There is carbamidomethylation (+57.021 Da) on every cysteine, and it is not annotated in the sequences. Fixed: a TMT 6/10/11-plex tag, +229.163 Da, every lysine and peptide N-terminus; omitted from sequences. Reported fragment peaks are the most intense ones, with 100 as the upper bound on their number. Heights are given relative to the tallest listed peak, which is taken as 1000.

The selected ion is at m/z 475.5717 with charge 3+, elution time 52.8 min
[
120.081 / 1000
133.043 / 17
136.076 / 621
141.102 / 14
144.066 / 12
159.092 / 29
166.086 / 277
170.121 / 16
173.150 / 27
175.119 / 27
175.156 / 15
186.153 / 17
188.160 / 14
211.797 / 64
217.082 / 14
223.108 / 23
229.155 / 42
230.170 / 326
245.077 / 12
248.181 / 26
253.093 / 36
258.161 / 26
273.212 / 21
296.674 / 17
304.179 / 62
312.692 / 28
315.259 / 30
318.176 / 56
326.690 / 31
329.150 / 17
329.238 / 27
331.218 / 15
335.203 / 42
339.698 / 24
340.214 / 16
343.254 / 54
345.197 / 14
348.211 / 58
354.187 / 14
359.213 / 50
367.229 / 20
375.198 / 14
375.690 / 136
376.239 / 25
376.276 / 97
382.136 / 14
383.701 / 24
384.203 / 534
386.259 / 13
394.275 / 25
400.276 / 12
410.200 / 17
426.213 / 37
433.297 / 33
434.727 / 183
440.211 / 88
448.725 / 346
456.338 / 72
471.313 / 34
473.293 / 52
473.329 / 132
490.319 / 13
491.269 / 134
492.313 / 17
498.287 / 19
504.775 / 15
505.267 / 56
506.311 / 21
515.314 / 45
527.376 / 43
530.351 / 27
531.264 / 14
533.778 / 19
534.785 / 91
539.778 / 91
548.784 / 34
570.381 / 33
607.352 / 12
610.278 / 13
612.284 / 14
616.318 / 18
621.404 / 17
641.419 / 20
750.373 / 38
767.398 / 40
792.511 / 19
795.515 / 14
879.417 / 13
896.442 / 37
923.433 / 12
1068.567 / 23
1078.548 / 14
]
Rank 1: ERHDELSYF (99%)
Modified residues: only the fixed ones; Elemental formula: C61[13C]4H94N15[15N]O20; Monoisotopic mass: 1423.6935 Da; Mass error: -0.1 ppm; Backbone bonds with an ion: 8 of 8; Protein match: Cystatin-B (Cstb, Q62426); Species: Mus musculus; Precursor neutral mass: 1423.693 Da
Fragment ions: 120.081 is immonium F | 136.076 is immonium Y | 166.086 is y1 | 217.082 is DE-CO internal | 230.170 is intact tag | 245.077 is DE internal | 253.093 is HD internal | 258.161 is b2++ | 318.176 is b3-NH3++ | 326.690 is b3++ | 329.150 is y2 | 331.218 is a1 | 359.213 is b1 | 375.198 is b4-H2O++ | 375.690 is b4-NH3++ | 382.136 is HDE internal | 384.203 is b4++ | 440.211 is b5-NH3++ | 448.725 is b5++ | 498.287 is b2-NH3 | 505.267 is b6++ | 515.314 is b2 | 539.778 is b7-H2O++ | 548.784 is b7++ | 750.373 is b4-NH3 | 767.398 is b4 | 879.417 is b5-NH3 | 896.442 is b5 | 1078.548 is b7-H2O

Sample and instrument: Sampled organism(s): Mus musculus. Sample details: material: liver. Cleaved with trypsin. Run on Q Exactive HF.